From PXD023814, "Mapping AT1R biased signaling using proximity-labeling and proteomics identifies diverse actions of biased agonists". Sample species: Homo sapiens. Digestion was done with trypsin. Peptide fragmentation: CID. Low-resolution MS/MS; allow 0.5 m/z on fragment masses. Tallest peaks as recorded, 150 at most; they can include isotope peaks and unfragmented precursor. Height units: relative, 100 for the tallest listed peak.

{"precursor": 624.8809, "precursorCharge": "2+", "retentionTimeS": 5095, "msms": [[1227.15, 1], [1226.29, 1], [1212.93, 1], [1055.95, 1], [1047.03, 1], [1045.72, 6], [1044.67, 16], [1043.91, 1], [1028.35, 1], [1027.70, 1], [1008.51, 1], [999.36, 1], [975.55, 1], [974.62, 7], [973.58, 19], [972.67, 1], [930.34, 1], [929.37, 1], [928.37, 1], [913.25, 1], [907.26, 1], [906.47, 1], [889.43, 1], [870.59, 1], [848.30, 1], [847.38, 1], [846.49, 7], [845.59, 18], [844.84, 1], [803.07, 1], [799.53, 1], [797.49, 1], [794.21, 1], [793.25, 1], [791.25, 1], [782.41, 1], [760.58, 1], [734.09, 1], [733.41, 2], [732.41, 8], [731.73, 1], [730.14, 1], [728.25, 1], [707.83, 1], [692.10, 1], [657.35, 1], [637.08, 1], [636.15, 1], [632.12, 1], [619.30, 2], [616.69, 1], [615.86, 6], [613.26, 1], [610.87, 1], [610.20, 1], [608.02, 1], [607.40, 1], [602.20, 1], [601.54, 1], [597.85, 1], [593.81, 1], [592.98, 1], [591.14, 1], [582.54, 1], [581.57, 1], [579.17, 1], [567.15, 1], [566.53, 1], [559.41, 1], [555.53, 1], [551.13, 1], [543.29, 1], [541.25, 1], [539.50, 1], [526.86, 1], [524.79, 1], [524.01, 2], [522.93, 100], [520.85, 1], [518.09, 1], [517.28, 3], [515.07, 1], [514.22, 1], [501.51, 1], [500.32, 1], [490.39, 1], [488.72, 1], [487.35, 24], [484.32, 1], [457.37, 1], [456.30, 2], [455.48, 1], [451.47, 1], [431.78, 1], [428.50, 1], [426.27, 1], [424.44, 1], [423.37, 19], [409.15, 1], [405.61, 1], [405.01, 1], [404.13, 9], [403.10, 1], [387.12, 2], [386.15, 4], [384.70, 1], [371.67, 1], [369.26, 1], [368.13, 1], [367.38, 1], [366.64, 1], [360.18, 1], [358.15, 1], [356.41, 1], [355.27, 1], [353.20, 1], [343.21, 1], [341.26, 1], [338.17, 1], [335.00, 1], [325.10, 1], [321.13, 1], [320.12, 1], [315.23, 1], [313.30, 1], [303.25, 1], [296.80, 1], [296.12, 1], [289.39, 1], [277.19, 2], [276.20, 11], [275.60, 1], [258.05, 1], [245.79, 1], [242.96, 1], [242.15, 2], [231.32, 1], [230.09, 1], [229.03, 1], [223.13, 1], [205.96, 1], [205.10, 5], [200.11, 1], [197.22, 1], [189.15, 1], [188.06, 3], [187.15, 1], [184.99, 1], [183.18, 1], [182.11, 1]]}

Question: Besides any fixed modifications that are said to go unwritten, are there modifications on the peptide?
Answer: Yes. The peptide carries the following: a TMT 6/10/11-plex tag on the N-terminus.

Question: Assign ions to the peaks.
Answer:
y1-17	188.06
y1	205.10
y2	276.20
y3-18	386.15
y3	404.13
y3 isotope	405.01
y4	517.28
y4 isotope	518.09
prec-18^2	615.86
b4	732.41
b4 isotope	733.41
b5	845.59
b5 isotope	846.49
b6	973.58
b6 isotope	974.62
b7	1044.67
b7 isotope	1045.72

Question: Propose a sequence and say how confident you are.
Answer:
* (tmt)-ILYLIQAW, probability 0.99